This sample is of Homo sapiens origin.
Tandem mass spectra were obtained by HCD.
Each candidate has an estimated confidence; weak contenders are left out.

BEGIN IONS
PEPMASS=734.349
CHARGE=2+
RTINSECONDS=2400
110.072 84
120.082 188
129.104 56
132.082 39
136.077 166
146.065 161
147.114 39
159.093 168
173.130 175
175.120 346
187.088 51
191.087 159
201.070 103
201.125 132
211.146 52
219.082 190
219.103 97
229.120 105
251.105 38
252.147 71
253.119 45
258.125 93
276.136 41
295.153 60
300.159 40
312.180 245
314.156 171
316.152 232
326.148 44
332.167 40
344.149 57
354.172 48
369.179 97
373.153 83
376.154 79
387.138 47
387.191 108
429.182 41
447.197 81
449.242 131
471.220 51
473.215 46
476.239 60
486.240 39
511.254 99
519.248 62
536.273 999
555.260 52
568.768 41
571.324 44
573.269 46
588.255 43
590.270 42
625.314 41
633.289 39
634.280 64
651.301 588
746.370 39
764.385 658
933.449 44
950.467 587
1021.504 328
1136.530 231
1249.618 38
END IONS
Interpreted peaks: [(175.12, "y1 +R"), (312.18, "y2 +H"), (449.24, "y3 +H"), (536.27, "y4 +S"), (651.30, "y5 +D"), (764.39, "y6 +L"), (950.47, "y7 +W"), (1021.50, "y8 +A"), (511.25, "y8++"), (1136.53, "y9 +D"), (568.77, "y9++"), (1249.62, "y10 +L"), (625.31, "y10++"), (219.08, "b2 +MS"), (332.17, "b3 +L"), (447.20, "b4 +D"), (295.15, "y2-NH3"), (519.25, "y4-NH3"), (633.29, "y5-H2O"), (634.28, "y5-NH3"), (746.37, "y6-H2O"), (933.45, "y7-NH3"), (201.07, "b2-H2O"), (314.16, "b3-H2O"), (429.18, "b4-H2O"), (191.09, "a2"), (173.13, "int. SL-CO"), (201.13, "int. SL"), (229.12, "int. LD"), (258.13, "int. AW"), (300.16, "int. LDA"), (316.15, "int. SLD"), (373.15, "int. DAW"), (387.19, "int. SLDA"), (486.24, "int. LDAW"), (110.07, "Imm-H"), (159.09, "Imm-W")]
Candidates:
1) MSLDAWLDSHHR, probability 99%
Chemical formula: C63H94N20O19S
Theoretical neutral mass: 1466.6725 Da
Source protein: 3-hydroxyanthranilate 3,4-dioxygenase (HAAO, P46952)
Location: 181-192
Organism: Homo sapiens
Residues the ladder does not order: M1-S2